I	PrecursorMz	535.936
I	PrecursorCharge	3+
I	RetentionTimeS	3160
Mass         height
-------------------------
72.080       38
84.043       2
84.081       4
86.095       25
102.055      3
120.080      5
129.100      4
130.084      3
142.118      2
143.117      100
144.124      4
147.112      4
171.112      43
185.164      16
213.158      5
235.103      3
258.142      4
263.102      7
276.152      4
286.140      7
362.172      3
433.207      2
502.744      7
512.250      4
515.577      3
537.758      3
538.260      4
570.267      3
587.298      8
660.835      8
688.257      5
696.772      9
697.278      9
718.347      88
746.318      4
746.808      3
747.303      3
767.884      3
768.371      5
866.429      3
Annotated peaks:
  147.112 y1 +K
  276.152 y2 +E
  866.429 y7
  537.758 y9++ +AH
  587.298 y10++ +V
  660.835 y11++ +F
  718.347 y12++ +D
  767.884 y13++ +V
  171.112 b2 +AV
  286.140 b3 +D
  433.207 b4 +F
  143.117 a2
  258.142 a3
  263.102 DF internal
  362.172 VDF internal
  72.080 imm. V
  84.043 imm. E-H2O
  84.081 imm. K-NH3
  86.095 imm. L/I
  102.055 imm. E
  120.080 imm. F
  538.260 y9++ M+1
Interpretation: AVDFVAHQSDFLEK
Posterior probability: 0.99
PTMs: none
Molecular formula: C73H108N18O23
Calculated monoisotopic mass: 1604.7835 Da
Bonds covered: 8 of 13
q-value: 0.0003
Neutral mass: 1604.786 Da

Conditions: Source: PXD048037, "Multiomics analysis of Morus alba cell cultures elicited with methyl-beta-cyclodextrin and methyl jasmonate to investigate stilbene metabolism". Organism of origin: Morus alba. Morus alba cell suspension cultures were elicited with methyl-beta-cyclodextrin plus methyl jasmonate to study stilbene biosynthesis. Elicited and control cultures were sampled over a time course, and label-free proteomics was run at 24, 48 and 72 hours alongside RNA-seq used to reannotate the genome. Experimental condition: material: suspension culture cells; extract: total protein, phenol extraction, tryptic digest. Protein digestion was performed with trypsin. Measured on 6550 iFunnel Q-TOF LC/MS (CID).